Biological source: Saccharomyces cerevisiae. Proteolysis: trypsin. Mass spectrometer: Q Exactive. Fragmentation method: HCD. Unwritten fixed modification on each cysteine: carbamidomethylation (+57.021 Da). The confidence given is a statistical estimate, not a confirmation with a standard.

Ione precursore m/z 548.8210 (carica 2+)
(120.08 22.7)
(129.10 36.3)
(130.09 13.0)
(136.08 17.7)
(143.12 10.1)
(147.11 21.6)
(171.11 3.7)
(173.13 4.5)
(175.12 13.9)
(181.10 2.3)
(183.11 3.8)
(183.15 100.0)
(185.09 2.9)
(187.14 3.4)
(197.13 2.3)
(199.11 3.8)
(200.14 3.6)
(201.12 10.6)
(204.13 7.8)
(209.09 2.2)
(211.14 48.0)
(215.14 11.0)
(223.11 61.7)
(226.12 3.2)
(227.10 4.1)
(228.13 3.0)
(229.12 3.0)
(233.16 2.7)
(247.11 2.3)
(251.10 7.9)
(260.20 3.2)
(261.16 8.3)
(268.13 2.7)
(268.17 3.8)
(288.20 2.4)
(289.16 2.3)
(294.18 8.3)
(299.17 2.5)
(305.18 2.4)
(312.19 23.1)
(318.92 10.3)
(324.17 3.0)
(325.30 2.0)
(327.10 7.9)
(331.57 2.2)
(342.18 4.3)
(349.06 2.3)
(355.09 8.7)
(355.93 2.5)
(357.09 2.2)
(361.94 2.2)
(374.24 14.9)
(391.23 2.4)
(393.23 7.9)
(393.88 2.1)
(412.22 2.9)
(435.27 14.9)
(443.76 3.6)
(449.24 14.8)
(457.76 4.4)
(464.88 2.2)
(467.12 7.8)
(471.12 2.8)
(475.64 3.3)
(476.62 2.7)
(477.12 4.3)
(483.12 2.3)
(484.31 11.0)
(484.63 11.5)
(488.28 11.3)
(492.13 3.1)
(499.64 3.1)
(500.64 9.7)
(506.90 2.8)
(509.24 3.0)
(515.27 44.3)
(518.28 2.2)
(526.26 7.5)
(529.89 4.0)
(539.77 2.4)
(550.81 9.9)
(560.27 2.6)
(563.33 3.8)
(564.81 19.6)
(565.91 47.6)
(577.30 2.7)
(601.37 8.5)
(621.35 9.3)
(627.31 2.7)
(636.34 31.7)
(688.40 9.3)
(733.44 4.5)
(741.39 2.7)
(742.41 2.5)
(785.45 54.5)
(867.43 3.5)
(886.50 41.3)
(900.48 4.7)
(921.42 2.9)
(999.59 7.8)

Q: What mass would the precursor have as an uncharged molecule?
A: The expression (m/z − 1.00728) × 2 evaluates to 1095.627 Da.

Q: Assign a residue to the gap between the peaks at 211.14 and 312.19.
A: Observed difference: 101.05. Matching residue: threonine (T). Residue mass: 101.05.

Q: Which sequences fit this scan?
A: PITPSINNLK - confident, 99%

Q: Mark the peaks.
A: 129.10 is y1-H2O, 130.09 is y1-NH3, 147.11 is y1, 183.15 is a2, 211.14 is b2, 260.20 is y2, 294.18 is b3-H2O, 312.19 is b3, 342.18 is internal-INN, 374.24 is y3, 391.23 is b4-H2O, 393.23 is y7++, 412.22 is internal-PSIN, 443.76 is y8++, 488.28 is y4, 526.26 is internal-PSINN, 601.37 is y5, 688.40 is y6, 785.45 is y7, 886.50 is y8, 999.59 is y9

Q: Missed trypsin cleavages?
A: Zero missed sites.

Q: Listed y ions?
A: y1, y2, y3, y4, y5, y6, y7, y8 and y9.